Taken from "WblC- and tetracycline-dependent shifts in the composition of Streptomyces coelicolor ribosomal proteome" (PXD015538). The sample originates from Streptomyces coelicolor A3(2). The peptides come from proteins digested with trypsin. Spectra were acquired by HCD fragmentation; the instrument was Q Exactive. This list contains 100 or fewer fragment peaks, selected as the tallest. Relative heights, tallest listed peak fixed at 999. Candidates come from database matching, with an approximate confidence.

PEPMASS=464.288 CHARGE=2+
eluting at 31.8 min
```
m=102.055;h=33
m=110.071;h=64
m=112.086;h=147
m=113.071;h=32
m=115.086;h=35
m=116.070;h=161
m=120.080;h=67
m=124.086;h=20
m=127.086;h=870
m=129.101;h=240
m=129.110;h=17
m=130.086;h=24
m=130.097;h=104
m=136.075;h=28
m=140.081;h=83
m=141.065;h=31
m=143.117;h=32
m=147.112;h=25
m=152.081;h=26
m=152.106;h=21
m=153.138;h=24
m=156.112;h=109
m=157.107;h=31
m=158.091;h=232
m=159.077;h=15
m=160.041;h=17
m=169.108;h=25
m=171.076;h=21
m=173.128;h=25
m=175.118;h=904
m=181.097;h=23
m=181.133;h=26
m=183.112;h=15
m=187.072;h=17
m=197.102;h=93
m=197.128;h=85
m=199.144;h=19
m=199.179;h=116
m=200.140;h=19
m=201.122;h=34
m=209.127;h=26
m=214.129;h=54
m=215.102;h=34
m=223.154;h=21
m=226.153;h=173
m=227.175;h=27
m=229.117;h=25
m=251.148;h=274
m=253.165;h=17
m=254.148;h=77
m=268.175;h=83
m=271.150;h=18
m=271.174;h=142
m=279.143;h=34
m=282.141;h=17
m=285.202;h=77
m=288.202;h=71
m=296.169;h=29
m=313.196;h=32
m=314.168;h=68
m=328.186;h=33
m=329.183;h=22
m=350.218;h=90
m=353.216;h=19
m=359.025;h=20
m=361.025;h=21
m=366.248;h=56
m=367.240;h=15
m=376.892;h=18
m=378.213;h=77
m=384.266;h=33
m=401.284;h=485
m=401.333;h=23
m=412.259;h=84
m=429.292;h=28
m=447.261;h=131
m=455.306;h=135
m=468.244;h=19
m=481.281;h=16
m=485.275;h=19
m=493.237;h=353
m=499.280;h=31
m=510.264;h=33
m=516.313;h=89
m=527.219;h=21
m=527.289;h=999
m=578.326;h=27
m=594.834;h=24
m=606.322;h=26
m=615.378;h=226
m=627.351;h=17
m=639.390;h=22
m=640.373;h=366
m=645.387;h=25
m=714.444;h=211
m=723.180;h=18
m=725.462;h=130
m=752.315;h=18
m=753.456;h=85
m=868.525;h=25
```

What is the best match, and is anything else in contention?
[Carbamidomethyl]-RVVDLIR
Estimated confidence: 90%
Close rivals: -

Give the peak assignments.
- 175.12: y1
- 288.20: y2
- 401.28: y3
- 516.31: y4
- 615.38: y5
- 714.44: y6
- 214.13: b1
- 313.20: b2
- 412.26: b3
- 527.29: b4
- 640.37: b5
- 753.46: b6
- 157.11: y1-H2O
- 158.09: y1-NH3
- 271.17: y2-NH3
- 499.28: y4-NH3
- 296.17: b2-NH3
- 510.26: b4-NH3
- 285.20: a2
- 384.27: a3
- 725.46: a6
- 199.14: internal VV
- 199.18: internal LI-CO
- 201.12: internal DL-CO
- 215.10: internal VD
- 227.18: internal LI
- 229.12: internal DL
- 314.17: internal VVD
- 328.19: internal VDL
- 112.09: imm. R-NH3

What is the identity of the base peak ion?
The ion observed at m/z 527.289 is b4. It represents the first 4 residues (RVVD), charge 1+.

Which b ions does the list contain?
b1, b2, b3, b4, b5 and b6.

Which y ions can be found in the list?
y1, y2, y3, y4, y5 and y6.

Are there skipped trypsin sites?
No cut occurred after R1, so the count is 1.